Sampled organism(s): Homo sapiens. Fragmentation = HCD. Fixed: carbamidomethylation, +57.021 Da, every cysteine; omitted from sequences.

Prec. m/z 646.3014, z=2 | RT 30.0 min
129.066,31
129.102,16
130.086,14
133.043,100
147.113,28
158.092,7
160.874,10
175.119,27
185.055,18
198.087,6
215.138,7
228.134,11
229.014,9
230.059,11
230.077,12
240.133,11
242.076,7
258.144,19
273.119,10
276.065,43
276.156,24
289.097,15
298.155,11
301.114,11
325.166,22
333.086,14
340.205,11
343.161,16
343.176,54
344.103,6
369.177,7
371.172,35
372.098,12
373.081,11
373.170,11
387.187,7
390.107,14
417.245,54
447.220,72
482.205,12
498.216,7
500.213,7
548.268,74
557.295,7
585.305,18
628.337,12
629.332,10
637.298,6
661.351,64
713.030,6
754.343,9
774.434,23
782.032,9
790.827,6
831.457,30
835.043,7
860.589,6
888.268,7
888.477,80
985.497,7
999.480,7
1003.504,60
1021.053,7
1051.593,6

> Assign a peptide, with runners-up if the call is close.
GACDGGLLTGNEK
Confidence: almost certain

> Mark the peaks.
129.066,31 [b2]
129.102,16 [y1-H2O]
130.086,14 [y1-NH3]
133.043,100 [C(cam) immonium]
147.113,28 [y1]
158.092,7 [?]
160.874,10 [?]
175.119,27 [?]
185.055,18 [?]
198.087,6 [?]
215.138,7 [int(LT)]
228.134,11 [int(GGL)]
229.014,9 [?]
230.059,11 [?]
230.077,12 [int(DGG)]
240.133,11 [?]
242.076,7 [?]
258.144,19 [y2-H2O]
273.119,10 [int(TGN)]
276.065,43 [int(CD)]
276.156,24 [y2]
289.097,15 [b3]
298.155,11 [?]
301.114,11 [int(GNE)]
325.166,22 [?]
333.086,14 [int(CDG)]
340.205,11 [?]
343.161,16 [int(DGGL)]
343.176,54 [?]
344.103,6 [?]
369.177,7 [?]
371.172,35 [?]
372.098,12 [?]
373.081,11 [?]
373.170,11 [y3-NH3]
387.187,7 [?]
390.107,14 [int(CDGG)]
417.245,54 [?]
447.220,72 [y4]
482.205,12 [?]
498.216,7 [?]
500.213,7 [?]
548.268,74 [y5]
557.295,7 [?]
585.305,18 [?]
628.337,12 [?]
629.332,10 [?]
637.298,6 [prec-H2O²⁺]
661.351,64 [y6]
713.030,6 [?]
754.343,9 [?]
774.434,23 [y7]
782.032,9 [?]
790.827,6 [?]
831.457,30 [y8]
835.043,7 [?]
860.589,6 [?]
888.268,7 [?]
888.477,80 [y9]
985.497,7 [y10-H2O]
999.480,7 [?]
1003.504,60 [y10]
1021.053,7 [?]
1051.593,6 [?]